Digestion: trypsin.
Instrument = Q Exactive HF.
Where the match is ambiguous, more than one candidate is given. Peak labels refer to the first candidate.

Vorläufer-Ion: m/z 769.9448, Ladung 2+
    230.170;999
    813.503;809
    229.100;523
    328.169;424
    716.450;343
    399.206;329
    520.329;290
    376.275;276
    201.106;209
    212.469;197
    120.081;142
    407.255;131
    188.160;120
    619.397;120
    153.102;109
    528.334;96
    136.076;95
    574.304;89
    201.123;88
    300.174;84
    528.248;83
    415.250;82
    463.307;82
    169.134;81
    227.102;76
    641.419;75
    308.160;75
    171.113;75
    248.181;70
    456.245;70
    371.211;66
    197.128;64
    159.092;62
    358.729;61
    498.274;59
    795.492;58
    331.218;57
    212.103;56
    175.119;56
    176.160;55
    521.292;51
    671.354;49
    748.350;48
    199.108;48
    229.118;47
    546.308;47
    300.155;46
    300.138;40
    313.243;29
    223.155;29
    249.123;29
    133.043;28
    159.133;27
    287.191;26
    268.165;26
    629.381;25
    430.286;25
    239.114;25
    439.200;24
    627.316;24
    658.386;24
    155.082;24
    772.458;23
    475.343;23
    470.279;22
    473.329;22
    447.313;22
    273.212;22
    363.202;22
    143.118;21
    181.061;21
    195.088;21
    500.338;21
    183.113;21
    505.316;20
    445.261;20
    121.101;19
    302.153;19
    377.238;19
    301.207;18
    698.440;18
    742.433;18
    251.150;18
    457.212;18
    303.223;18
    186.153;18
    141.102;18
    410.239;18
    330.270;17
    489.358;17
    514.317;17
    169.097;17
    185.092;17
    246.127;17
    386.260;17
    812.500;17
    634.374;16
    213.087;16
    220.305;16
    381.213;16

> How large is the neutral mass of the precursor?
Applying (m/z − 1.00728) × 2 yields 1537.875 Da.

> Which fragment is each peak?
376.28 (y1); 463.31 (y2); 520.33 (y3); 619.40 (y4); 716.45 (y5); 813.50 (y6); 407.26 (y6²⁺); 229.12 (b2); 457.21 (b4); 627.32 (b6); 698.44 (y5-H2O); 795.49 (y6-H2O); 308.16 (b3-H2O); 439.20 (b4-H2O); 201.12 (a2); 268.17 (AVP internal); 302.15 (MVA internal); 328.17 (VPM internal); 399.21 (PMVA internal); 498.27 (PMVAV internal); 230.17 (tag ion)

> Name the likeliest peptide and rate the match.
* EVPMVAVPPVGSK[+229.1629]	secure

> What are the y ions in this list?
y1, y2, y3, y4, y5 and y6.

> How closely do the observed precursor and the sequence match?
A theoretical m/z of 769.9443 puts the error at +0.6 ppm.

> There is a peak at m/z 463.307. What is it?
mz=463.307; ion=y2; description=the last 2 residues (SK), charge 1+

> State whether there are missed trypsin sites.
Zero missed sites.